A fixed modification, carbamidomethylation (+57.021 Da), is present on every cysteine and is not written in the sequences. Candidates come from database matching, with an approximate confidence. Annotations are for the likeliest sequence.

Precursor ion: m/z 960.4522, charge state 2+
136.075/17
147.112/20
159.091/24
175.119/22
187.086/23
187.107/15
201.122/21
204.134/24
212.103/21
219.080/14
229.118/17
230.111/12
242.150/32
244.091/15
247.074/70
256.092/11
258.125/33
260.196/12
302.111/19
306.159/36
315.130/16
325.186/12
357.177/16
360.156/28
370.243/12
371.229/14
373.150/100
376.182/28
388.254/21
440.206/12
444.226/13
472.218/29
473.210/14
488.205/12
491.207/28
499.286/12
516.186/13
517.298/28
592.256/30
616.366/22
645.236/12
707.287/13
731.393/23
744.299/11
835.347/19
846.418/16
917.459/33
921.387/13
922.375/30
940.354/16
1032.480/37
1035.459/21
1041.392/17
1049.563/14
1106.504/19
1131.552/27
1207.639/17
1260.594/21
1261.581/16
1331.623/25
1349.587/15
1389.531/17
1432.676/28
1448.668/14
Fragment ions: 147.112 (y1 +K), 260.196 (y2 +L), 388.254 (y3 +Q), 517.298 (y4 +E), 616.366 (y5 +V), 731.393 (y6 +D), 846.418 (y7 +D), 917.459 (y8 +A), 1032.480 (y9 +D), 1131.552 (y10 +V), 1260.594 (y11 +E), 1331.623 (y12 +A), 1432.676 (y13 +T), 247.074 (b2 +MD), 360.156 (b3 +I), 370.243 (y3-H2O), 371.229 (y3-NH3), 499.286 (y4-H2O), 219.080 (a2), 357.177 (internal DIQ)
Likeliest peptide: MDIQTAEVDADDVEQLK - 99%
PTMs: none; Error: +3.6 ppm; Bond coverage: 15 of 16; Observed mass: 1918.890 Da

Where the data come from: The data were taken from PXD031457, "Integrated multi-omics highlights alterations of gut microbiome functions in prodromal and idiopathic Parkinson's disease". Sample details: organism: human gut metagenome; material: feces. Proteins were subjected to digestion with trypsin. The instrument used was Q Exactive HF.